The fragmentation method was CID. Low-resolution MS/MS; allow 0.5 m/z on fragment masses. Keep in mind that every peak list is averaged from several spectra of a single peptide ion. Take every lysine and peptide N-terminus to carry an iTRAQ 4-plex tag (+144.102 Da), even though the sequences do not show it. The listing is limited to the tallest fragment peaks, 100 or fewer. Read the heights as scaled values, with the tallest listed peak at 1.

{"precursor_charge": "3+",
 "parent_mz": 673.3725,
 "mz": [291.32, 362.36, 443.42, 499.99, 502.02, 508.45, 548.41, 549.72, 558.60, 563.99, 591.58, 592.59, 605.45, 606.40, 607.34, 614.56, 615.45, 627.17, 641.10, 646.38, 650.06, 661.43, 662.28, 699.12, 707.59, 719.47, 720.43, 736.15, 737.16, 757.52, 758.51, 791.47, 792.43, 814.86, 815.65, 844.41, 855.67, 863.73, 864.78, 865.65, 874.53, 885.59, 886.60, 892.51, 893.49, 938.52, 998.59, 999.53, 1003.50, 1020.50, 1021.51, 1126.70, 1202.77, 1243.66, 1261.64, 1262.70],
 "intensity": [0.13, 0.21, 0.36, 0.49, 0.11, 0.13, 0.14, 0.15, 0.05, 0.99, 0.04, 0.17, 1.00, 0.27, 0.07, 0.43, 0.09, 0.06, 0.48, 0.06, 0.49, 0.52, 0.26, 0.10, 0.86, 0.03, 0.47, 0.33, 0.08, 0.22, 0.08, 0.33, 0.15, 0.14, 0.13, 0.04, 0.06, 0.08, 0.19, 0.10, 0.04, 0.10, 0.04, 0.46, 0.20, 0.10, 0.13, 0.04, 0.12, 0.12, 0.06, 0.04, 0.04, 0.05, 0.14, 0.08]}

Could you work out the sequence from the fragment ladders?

The precursor m/z of 673.3725 at charge 3+ translates to a neutral mass of 2017.096 Da.

From the C-terminus, the y series, with water plus one proton (19.018) as its origin:
y1 291.32: +272.30 = K(+144.10)
y2 362.36: +71.04 = A
y3 548.41: +186.05 = W
y4 605.45: +57.04 = G
y5 720.43: +114.98 = D
y6 791.47: +71.04 = A
y7 892.51: +101.04 = T
y8 1020.50: +127.99 = Q
y10 1261.64: +241.14 = possibly L/I + Q (order not shown)
From the final y ion to the full peptide (MH+): 756.46 = a gap (residues unknown)

For the b series, read from the N-terminus and start from a proton (1.007):
b? 757.52: +756.51 = a gap (residues unknown)
b? 885.59: +128.07 = Q
b? 998.59: +113.00 = L/I
b? 1126.70: +128.11 = Q

Putting the steps together: <gap 756.51>QLQTADGWAK. This is not a full sequence. L is written for L/I.

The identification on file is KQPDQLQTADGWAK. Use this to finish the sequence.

756.51 Da is (itraq4)-K(itraq4)QPD, whose residues add up to 756.437.
Its calculated mass is 2017.096 Da, and the precursor gives 2017.096.

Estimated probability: 0.99
Peak identities:
291.32: y1
362.36: y2
548.41: y3
605.45: y4
720.43: y5
791.47: y6
892.51: y7
1020.50: y8
1261.64: y10
757.52: b4
885.59: b5
443.42: b5++
998.59: b6
499.99: b6++
1126.70: b7
563.99: b7++
650.06: b9++
707.59: b10++
736.15: b11++
864.78: b13++
874.53: y7-H2O
502.02: y8-H2O++
1243.66: y10-H2O
641.10: b9-H2O++
855.67: b13-H2O++
614.56: b8++ or a3
606.40: y4 iso1
758.51: b4 iso1
792.43: y6 iso1
886.60: b5 iso1
893.49: y7 iso1
999.53: b6 iso1
1021.51: y8 iso1
1262.70: y10 iso1